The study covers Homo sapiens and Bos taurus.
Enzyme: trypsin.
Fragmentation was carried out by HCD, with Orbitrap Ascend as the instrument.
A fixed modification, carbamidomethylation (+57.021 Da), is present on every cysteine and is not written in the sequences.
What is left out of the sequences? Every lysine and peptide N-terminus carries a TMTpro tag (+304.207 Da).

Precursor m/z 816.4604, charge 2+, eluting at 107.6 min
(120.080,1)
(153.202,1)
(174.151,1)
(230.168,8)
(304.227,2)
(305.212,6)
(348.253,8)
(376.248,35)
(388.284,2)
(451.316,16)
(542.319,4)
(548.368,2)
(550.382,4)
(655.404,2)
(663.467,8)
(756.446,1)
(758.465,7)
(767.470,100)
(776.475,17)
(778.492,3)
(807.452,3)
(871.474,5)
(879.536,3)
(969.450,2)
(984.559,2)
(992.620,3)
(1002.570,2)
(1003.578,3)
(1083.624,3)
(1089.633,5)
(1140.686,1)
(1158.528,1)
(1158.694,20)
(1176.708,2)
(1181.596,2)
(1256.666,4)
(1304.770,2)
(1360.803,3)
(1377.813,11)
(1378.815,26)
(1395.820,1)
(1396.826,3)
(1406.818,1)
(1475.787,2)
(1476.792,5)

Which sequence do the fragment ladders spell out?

Precursor record: m/z 816.4604 | charge 2+ | neutral mass 1630.906 Da.

The y-ion series, read from the C-terminus, with a start of 19.018 (water plus a proton):
y1 451.316: +432.298 = K(+304.21)
y2 550.382: +99.066 = V
y3 663.467: +113.085 = L/I
y4 778.492: +115.025 = D
y5 879.536: +101.044 = T
y6 992.620: +113.084 = L/I
y 1256.666: +264.046 = unidentified residues
Remainder from the last y ion to MH+: 375.25 = A with the terminal +304.21

With a proton (1.007) as the starting point, the b ladder from the N-terminus reads:
b1 376.248: +375.241 = A with the terminal +304.21
b 969.450: +593.202 = unidentified residues
b 1181.596: +212.146 = tentatively L/I + V, order unknown
From the final b ion to the full peptide (MH+, water subtracted): 432.31 = K(+304.21)

Reading, N- to C-terminus: A{264.046}LTDLVK (unresolved stretches are given as masses). I and L are not distinguished.

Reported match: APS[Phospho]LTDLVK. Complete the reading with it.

PS[Phospho] weighs 264.051, for the gap of 264.046.
Total: 1630.919 Da calculated, 1630.906 Da from the precursor.

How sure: 0.99
Fragment ions: 305.212 [whole tag], 348.253 [a1], 376.248 [b1], 451.316 [y1], 542.319 [b3-H3PO4], 550.382 [y2], 655.404 [b4-H3PO4], 663.467 [y3], 756.446 [b5-H3PO4], 767.470 [precursor-H3PO4 2+], 778.492 [y4], 807.452 [precursor-H2O 2+], 871.474 [b6-H3PO4], 879.536 [y5], 969.450 [b6], 984.559 [b7-H3PO4], 992.620 [y6], 1083.624 [b8-H3PO4], 1158.694 [y8-H3PO4], 1181.596 [b8], 1256.666 [y8]